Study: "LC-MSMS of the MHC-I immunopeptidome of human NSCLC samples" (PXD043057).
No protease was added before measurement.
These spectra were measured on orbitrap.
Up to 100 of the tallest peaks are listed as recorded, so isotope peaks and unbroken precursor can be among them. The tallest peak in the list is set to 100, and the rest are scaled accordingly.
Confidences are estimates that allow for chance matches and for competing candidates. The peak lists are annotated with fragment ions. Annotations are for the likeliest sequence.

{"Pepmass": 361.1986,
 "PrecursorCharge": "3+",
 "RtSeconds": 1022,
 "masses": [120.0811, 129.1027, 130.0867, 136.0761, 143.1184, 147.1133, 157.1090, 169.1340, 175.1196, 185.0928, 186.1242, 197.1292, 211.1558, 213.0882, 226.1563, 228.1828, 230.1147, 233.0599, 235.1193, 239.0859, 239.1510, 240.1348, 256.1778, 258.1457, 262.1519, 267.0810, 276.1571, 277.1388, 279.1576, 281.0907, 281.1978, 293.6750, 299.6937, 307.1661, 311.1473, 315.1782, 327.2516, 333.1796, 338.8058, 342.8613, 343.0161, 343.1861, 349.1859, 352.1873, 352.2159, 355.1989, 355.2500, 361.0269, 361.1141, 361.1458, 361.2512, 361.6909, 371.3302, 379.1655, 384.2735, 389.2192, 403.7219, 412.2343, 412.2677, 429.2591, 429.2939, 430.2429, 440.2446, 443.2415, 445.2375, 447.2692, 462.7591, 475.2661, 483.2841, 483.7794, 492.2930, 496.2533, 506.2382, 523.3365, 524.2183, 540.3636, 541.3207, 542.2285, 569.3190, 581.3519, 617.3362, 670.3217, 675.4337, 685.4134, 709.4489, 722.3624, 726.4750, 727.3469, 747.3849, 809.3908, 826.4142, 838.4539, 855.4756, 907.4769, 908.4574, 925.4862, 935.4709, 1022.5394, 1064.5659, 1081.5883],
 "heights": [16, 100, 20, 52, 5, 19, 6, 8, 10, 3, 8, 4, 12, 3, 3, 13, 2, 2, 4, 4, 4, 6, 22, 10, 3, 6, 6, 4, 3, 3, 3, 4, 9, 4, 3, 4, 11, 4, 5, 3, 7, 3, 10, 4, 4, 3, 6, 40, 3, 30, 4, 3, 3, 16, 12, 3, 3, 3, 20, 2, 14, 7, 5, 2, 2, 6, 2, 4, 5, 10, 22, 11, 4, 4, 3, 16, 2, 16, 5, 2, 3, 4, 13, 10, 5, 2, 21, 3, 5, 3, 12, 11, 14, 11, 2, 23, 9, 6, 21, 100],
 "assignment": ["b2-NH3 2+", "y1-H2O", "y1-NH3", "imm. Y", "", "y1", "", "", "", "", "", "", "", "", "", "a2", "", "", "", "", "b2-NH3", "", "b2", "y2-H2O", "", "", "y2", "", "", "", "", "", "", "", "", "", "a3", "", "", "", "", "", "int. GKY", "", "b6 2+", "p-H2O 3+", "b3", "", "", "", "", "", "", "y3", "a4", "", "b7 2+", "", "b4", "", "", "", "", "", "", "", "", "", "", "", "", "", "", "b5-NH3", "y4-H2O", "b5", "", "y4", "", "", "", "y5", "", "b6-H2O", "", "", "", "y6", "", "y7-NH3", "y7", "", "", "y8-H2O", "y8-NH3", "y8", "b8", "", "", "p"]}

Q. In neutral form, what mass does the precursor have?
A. Evaluating 3 × (m/z − 1.00728) gives 1080.574 Da.

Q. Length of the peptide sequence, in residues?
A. A total of 9 residues.

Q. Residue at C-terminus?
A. That is lysine (K).

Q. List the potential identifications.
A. RVVGKYCEK, 0.99

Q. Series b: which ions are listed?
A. b2, b3, b4, b5, b6, b7 and b8.